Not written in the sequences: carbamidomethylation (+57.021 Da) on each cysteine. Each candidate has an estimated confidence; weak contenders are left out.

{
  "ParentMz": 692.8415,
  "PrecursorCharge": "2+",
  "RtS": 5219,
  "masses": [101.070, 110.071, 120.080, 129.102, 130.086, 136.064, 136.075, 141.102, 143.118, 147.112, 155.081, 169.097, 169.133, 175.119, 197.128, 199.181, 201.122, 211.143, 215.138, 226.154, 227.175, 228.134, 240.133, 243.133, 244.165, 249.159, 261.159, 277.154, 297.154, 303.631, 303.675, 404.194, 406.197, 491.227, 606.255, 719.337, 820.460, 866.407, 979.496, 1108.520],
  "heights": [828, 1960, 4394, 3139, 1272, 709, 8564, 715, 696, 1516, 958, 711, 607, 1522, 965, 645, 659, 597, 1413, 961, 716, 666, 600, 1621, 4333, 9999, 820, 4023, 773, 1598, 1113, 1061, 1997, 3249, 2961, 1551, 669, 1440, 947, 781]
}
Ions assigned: {"a2": 249.159, "Imm-Y": 136.075, "Imm-F": 120.080, "y2": 244.165, "b2": 277.154, "y4": 491.227, "y1-H2O": 129.102, "y5": 606.255, "b3": 406.197, "int IE": 243.133, "y5++": 303.631, "y6": 719.337, "y1": 147.112, "y7": 866.407, "int IE-CO": 215.138, "y1-NH3": 130.086, "y3": 404.194, "y2-H2O": 226.154, "y8": 979.496, "int LF": 261.159}
Possible sequences:
#1 YIELFLN(deam)SCPK, probability 0.99
Mods: deamidation on N7
Share of listed intensity explained: 77%
Bonds covered: 9 of 10
Source protein: G-rich sequence factor 1 (GRSF1, Q12849)
Residues: 468-478
Residues the ladder does not order: Y1-I2

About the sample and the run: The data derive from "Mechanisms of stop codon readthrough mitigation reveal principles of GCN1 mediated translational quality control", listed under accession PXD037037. The study covers Caenorhabditis elegans and Homo sapiens. The protein sample was treated with trypsin for digestion. The peptide ions were fragmented by HCD; the mass spectrometer was Q Exactive HF.